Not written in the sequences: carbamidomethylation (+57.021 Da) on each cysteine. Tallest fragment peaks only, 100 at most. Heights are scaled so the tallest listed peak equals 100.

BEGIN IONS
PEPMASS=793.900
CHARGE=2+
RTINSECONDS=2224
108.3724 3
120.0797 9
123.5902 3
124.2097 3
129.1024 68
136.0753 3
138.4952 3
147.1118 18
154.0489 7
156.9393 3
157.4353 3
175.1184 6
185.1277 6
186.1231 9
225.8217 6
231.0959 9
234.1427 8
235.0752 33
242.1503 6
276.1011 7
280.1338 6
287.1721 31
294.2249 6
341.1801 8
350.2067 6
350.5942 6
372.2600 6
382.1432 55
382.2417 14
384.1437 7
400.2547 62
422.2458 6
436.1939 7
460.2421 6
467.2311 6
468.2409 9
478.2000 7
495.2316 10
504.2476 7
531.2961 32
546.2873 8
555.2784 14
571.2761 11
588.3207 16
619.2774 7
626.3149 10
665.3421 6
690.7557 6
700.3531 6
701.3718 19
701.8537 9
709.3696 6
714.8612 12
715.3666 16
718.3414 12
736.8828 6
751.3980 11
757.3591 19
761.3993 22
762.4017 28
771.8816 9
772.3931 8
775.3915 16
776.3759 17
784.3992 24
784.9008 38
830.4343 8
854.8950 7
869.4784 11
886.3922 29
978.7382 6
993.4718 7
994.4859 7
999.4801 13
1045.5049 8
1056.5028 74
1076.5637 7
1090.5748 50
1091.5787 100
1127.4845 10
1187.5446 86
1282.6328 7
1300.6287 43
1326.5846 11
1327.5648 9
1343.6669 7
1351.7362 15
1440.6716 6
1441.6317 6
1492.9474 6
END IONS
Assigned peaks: Imm-F at 120.0797, y1-H2O at 129.1024, y1 at 147.1118, y2 at 234.1427, b3 at 287.1721, a4 at 372.2600, b4-H2O at 382.2417, b4 at 400.2547, y4 at 468.2409, b5 at 531.2961, y5 at 555.2784, b6 at 588.3207, y6 at 626.3149, y13 2+ at 714.8612, y13 2+ iso1 at 715.3666, y7 at 757.3591, precursor-H2O 2+ at 784.9008, b8 at 830.4343, y8 at 886.3922, y9 at 999.4801, y10 at 1056.5028, y11 at 1187.5446, y12-H2O at 1282.6328, y12 at 1300.6287, b14 at 1440.6716
Candidates: {"TGKIMGIEMASSFSK": 0.99}
Formula: C68H115N17O22S2; Monoisotopic mass: 1585.7844 Da; Cleavages seen: 12 of 14; Observed mass: 1585.785 Da; Stretches of unproven order: T1-G2, S12-F13

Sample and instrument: Recorded for this sample: run type: standard. Spectra were acquired by HCD fragmentation. The peptides are synthetic standards.